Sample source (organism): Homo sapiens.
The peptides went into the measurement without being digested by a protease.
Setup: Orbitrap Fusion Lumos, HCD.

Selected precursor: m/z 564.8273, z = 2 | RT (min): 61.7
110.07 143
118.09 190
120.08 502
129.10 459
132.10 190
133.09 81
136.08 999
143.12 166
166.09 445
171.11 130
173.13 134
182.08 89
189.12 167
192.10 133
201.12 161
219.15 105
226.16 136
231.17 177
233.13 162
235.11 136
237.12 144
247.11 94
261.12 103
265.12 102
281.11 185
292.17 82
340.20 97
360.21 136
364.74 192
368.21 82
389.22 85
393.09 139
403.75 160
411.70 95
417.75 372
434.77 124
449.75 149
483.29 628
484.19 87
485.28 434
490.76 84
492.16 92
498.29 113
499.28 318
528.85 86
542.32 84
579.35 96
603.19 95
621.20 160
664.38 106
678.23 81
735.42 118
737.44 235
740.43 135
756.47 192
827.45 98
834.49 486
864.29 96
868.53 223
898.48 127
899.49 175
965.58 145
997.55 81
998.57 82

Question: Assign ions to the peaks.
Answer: 132.10 -> y1 +L | 231.17 -> y2 +V | 740.43 -> y6 | 868.53 -> y7 +K | 434.77 -> y7 2+ | 965.58 -> y8 +P | 483.29 -> y8 2+ | 261.12 -> b2 +YP | 389.22 -> b3 +K | 664.38 -> b5 +FK | 827.45 -> b6 +Y | 898.48 -> b7 +A | 449.75 -> b7 2+ | 997.55 -> b8 +V | 499.28 -> b8 2+ | 233.13 -> a2 | 735.42 -> internal PKFKYA | 120.08 -> F immonium | 136.08 -> Y immonium

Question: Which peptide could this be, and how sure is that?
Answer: YPKFKYAVL (confidence 99%)